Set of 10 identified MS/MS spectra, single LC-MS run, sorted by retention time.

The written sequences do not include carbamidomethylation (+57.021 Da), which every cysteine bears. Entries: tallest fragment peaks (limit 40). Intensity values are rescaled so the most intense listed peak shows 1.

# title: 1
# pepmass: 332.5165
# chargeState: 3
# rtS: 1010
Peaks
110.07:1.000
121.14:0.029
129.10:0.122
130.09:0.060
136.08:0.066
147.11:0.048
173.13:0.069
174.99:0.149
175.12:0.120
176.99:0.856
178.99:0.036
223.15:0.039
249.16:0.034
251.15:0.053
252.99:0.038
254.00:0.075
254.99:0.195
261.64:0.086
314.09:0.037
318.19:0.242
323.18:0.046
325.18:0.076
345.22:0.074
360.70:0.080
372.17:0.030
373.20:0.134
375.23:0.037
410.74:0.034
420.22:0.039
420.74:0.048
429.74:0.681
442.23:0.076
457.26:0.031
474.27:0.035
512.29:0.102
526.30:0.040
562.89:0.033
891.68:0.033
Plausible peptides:
  HLRDEGLR, 0.99
Modifications: none
Chemical formula: C41H70N16O13
Intensity explained: 46%
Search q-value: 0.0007
Measured neutral mass: 994.528 Da
Marked peaks: imm H = 110.07 | y1 = 175.12 | a2 = 223.15 | b2 = 251.15 | b4(2+) = 261.64 | y3 = 345.22 | y6(2+) = 373.20 | y7-H2O(2+) = 420.74 | y7(2+) = 429.74 | y4 = 474.27

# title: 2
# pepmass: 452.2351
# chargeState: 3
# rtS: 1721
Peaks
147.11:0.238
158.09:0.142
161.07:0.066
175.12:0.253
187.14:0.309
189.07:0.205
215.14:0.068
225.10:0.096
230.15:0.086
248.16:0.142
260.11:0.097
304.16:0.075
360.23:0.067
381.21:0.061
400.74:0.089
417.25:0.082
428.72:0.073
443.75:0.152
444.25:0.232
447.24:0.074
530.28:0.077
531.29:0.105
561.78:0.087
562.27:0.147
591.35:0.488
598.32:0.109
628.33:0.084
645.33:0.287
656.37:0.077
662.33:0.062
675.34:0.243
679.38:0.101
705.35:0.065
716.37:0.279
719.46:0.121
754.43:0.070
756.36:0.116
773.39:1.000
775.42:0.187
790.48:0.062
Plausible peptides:
  TLEEQGVTHNVK, 0.90
Modifications: none
Chemical formula: C57H95N17O21
Intensity explained: 19%
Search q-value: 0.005
Measured neutral mass: 1353.683 Da
Marked peaks: y1 = 147.11 | a2 = 187.14 | b2 = 215.14 | y3 = 360.23 | y10-H2O(2+) = 561.78 | y10-NH3(2+) = 562.27 | y5 = 598.32 | y6-H2O = 679.38 | y7 = 754.43

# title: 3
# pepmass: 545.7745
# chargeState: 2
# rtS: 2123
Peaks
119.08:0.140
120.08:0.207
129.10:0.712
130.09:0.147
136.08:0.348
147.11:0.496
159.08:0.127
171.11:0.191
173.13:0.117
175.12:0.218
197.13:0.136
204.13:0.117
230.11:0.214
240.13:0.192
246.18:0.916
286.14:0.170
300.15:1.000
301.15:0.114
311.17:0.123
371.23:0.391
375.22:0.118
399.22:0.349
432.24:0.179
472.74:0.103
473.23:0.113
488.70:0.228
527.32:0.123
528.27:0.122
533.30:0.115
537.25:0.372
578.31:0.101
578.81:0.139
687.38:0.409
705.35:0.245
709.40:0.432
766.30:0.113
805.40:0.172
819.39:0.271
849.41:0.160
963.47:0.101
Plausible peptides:
  ASLNGDSSIAR, 0.90
Modifications: none
Chemical formula: C43H75N15O18
Intensity explained: 10%
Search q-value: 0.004
Protein match: tRNA (32-2'-O)-methyltransferase regulator THADA (Thada, A0A9J7G4P3)
Measured neutral mass: 1089.534 Da
Marked peaks: b2 = 159.08 | y1 = 175.12 | y5 = 533.30 | y7 = 705.35 | y8 = 819.39

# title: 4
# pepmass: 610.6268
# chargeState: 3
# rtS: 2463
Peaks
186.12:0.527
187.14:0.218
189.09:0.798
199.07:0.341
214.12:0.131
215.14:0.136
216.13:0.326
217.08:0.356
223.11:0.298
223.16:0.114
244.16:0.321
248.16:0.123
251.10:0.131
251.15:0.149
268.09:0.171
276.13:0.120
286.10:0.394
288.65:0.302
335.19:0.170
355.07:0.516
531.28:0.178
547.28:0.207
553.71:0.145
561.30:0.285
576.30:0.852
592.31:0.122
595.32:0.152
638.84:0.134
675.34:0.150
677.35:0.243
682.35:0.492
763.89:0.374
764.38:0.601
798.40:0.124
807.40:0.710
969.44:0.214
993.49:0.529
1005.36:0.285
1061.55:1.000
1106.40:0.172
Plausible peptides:
  DTSYSSKPSLSTPSSASK, 0.99
Modifications: none
Chemical formula: C76H124N20O32
Intensity explained: 62%
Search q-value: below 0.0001
Measured neutral mass: 1828.859 Da
Marked peaks: a2 = 189.09 | b2-H2O = 199.07 | y2-H2O = 216.13 | b2 = 217.08 | SY-CO internal = 223.11 | SY internal = 251.10 | b3-H2O = 286.10 | y6(2+) = 288.65 | y11(2+) = 531.28 | y6 = 576.30 | y12(2+) = 595.32 | y13(2+) = 638.84 | y7 = 677.35 | y14(2+) = 682.35 | y15(2+) = 763.89 | y8 = 764.38 | y16-H2O(2+) = 798.40 | y16(2+) = 807.40 | y11 = 1061.55

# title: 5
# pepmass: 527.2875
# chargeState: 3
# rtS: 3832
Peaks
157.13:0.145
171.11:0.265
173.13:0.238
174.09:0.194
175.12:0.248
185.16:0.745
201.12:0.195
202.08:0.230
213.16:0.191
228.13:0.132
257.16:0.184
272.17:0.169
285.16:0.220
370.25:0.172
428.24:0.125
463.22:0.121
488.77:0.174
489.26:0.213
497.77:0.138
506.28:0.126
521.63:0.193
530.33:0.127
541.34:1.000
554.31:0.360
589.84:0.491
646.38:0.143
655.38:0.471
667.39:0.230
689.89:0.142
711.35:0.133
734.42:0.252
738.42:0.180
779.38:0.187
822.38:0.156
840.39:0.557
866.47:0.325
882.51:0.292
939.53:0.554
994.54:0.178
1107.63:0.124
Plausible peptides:
  NSSLALQQAHLLER, 0.99
Modifications: none
Chemical formula: C67H114N22O22
Intensity explained: 34%
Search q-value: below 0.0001
Measured neutral mass: 1578.841 Da
Marked peaks: a2 = 174.09 | y1 = 175.12 | b2 = 202.08 | y8-H2O(2+) = 488.77 | y8-NH3(2+) = 489.26 | y8(2+) = 497.77 | y4 = 530.33 | y9(2+) = 554.31 | y10(2+) = 589.84 | y11(2+) = 646.38 | y5 = 667.39 | y12(2+) = 689.89 | y6 = 738.42 | y7 = 866.47 | y8 = 994.54 | y9 = 1107.63

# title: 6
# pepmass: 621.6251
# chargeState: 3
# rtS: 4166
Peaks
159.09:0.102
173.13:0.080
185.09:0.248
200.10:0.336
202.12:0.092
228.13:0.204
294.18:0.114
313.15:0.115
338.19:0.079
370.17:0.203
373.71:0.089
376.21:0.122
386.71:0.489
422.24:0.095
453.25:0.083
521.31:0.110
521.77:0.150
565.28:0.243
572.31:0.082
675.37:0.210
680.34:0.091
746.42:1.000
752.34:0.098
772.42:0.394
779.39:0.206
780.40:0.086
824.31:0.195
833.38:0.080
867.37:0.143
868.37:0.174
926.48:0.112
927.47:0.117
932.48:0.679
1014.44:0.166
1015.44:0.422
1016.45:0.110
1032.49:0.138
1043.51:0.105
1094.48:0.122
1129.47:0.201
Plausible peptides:
  SDVLHQVFISNCDSNK, 0.90
Modifications: only the fixed ones
Chemical formula: C78H123N23O28S
Intensity explained: 8%
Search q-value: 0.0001
Measured neutral mass: 1861.853 Da
Marked peaks: b6 = 680.34 | b7 = 779.39 | y7 = 824.31 | b8 = 926.48

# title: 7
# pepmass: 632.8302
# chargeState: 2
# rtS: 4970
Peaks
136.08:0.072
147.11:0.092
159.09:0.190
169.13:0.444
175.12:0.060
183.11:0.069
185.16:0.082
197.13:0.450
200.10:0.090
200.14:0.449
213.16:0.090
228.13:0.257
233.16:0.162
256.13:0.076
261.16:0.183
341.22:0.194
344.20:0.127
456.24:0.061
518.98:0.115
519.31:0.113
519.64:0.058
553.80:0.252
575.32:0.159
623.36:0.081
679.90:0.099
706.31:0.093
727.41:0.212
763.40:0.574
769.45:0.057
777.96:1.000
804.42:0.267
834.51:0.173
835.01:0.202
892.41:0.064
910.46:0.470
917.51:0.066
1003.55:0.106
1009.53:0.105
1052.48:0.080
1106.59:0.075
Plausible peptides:
  SAPVFPESFGVK, 0.90
Modifications: none
Chemical formula: C60H89N13O17
Intensity explained: 27%
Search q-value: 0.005
Measured neutral mass: 1263.646 Da
Marked peaks: y1 = 147.11 | a3 = 228.13 | b3 = 256.13 | PVF internal = 344.20 | y10(2+) = 553.80 | y7 = 763.40 | y8 = 910.46 | y9 = 1009.53 | y10 = 1106.59

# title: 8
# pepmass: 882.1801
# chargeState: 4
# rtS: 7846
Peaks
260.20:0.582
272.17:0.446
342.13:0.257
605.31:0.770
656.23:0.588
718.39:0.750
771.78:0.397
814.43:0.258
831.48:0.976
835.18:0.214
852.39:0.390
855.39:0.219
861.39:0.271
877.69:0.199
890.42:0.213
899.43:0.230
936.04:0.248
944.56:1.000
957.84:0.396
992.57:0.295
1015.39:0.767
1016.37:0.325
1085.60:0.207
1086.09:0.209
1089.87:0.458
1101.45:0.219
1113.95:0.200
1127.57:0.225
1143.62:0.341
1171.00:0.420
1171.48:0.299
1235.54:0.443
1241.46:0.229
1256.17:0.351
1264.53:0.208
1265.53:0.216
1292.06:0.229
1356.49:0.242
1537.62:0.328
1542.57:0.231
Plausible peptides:
  DGSGDSHPDFPEDADIDLKDVDKILLITEDLK, 0.90
Modifications: none
Chemical formula: C153H241N37O58
Intensity explained: 59%
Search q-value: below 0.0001
Measured neutral mass: 3524.691 Da
Marked peaks: y2 = 260.20 | PED internal = 342.13 | y5 = 605.31 | b7 = 656.23 | y6 = 718.39 | b15(2+) = 771.78 | y7 = 831.48 | b24(3+) = 861.39 | p-H2O(4+) = 877.69 | y16(2+) = 936.04 | y8 = 944.56 | y17(2+) = 992.57 | b10 = 1015.39 | y19(2+) = 1085.60 | b22(2+) = 1171.00 | b12 = 1241.46 | y22(2+) = 1256.17 | b13 = 1356.49 | b15 = 1542.57

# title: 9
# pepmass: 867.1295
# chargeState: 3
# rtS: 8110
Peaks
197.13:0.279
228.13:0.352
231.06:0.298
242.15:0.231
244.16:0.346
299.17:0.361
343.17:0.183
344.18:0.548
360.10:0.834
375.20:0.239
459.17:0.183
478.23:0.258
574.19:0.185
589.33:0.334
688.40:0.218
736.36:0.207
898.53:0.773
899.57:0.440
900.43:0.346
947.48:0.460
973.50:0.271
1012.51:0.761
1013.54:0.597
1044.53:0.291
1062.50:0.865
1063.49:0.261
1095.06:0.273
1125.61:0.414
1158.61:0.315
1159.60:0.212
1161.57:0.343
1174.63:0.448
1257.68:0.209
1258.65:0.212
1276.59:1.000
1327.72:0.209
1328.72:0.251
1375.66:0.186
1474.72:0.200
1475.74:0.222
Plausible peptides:
  ESHPATIYILFSDLNPLVTLGGNK, 0.90
Modifications: none
Chemical formula: C119H187N29O36
Intensity explained: 24%
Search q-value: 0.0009
Measured neutral mass: 2598.367 Da
Marked peaks: LGG internal = 228.13 | y4 = 375.20 | y6 = 589.33 | y7 = 688.40 | b7 = 736.36 | y9 = 898.53 | b9 = 1012.51 | y13 = 1327.72 | y13 M+1 = 1328.72 | b13 = 1474.72

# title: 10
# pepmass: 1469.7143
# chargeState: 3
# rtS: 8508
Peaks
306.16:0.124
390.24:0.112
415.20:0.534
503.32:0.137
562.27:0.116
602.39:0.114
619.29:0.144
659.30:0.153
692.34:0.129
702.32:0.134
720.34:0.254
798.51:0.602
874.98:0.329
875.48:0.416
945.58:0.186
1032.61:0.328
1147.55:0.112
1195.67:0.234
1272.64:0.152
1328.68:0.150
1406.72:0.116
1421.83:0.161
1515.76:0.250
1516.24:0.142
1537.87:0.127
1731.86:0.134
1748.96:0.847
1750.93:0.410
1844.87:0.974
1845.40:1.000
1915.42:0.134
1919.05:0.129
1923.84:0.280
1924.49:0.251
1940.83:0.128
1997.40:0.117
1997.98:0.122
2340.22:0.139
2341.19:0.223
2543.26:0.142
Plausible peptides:
  DIWFGTPEGEFVSMGVISDGNSYGIPDDLLYSFPVVIKDK, 0.90
Modifications: none
Chemical formula: C204H300N44O63S
Intensity explained: 51%
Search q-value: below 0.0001
Protein match: Malate dehydrogenase (Mdh1, G3HDQ2)
Measured neutral mass: 4406.121 Da
Marked peaks: y3 = 390.24 | b3 = 415.20 | y4 = 503.32 | b4 = 562.27 | y5 = 602.39 | b5 = 619.29 | PEGEFV internal = 659.30 | a6 = 692.34 | b6-H2O = 702.32 | b6 = 720.34 | y7 = 798.51 | y15(2+) = 874.98 | y15(2+) M+1 = 875.48 | y8 = 945.58 | y9 = 1032.61 | y10 = 1195.67 | y12 = 1421.83 | y15 = 1748.96 | y17 = 1919.05 | y21 = 2340.22

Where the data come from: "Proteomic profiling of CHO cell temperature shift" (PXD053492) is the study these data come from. Sample: Cricetulus griseus. Conditions of this sample: strain: CHO-K1 (monoclonal antibody producing); material: cells; medium: SFM-II; treatment: temperature shift to 31 °C. The protease used was trypsin. The instrument was Orbitrap Eclipse, and the fragmentation method was HCD.